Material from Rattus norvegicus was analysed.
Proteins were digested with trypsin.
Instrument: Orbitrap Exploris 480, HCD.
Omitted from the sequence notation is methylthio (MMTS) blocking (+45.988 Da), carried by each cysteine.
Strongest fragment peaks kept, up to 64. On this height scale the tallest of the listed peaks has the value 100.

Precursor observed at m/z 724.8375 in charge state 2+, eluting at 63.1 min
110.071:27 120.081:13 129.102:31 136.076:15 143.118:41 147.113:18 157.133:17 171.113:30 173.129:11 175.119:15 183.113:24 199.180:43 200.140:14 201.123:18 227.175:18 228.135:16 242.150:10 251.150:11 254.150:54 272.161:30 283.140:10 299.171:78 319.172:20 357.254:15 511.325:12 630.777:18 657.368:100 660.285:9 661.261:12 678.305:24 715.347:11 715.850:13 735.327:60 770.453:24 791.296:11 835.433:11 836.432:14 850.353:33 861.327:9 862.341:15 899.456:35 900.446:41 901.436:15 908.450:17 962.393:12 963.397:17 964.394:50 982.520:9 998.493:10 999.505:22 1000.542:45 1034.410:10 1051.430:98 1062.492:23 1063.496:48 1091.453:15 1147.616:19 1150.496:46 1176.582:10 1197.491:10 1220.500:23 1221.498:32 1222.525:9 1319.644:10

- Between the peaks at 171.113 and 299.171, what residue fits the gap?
  gap=128.058; residue=glutamine (Q); residue mass=128.059

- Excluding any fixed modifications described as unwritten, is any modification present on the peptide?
  Nope.

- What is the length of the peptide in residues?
  Peptide length = 14 residues.

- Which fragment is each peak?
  {"y1+ +R": 175.119, "y3+ +GS": 319.172, "y6+ +PCL": 678.305, "y7+ +G": 735.327, "y8+ +D": 850.353, "y9+ +N": 964.394, "y10+ +S": 1051.430, "y11+ +V": 1150.496, "b2+ +GI": 171.113, "b3+ +Q": 299.171, "y10-NH3+": 1034.410, "y12-H2O++": 630.777, "a2+": 143.118}

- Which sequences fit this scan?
  GIQVSNDGPCLGSR, almost certain, 99%

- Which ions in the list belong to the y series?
  y1, y3, y6, y7, y8, y9, y10 and y11.